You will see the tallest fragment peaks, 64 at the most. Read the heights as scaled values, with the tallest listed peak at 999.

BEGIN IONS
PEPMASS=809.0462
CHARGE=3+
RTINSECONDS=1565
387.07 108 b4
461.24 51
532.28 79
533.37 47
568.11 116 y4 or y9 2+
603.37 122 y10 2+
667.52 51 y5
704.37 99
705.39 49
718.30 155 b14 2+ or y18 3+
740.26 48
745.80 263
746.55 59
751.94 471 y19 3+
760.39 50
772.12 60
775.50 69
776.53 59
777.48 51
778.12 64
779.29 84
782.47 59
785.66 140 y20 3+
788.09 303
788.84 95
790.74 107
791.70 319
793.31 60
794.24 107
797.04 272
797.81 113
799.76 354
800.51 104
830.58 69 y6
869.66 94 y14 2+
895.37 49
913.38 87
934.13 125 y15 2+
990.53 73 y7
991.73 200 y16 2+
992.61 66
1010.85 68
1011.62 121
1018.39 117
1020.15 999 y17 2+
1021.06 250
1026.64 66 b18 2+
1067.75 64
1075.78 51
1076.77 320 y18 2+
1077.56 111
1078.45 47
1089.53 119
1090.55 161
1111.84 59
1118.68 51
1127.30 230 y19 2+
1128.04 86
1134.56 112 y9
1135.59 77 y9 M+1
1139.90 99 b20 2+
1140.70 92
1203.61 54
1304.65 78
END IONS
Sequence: ATTIGDEDRNFAGSC[+57.0215]YVH[+57.0215]VQK
Posterior probability: 70%
Other possibilities: other (prob. 30%)

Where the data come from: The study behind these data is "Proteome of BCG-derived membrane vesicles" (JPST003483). Taxon: Mycobacterium tuberculosis variant bovis BCG. The sample: strain: BCG; material: membrane vesicles; extract: SDS-PAGE in-gel tryptic digest. Digestion was done with trypsin. Spectra from LTQ Orbitrap Velos Pro. Low-resolution MS/MS; allow 0.5 m/z on fragment masses.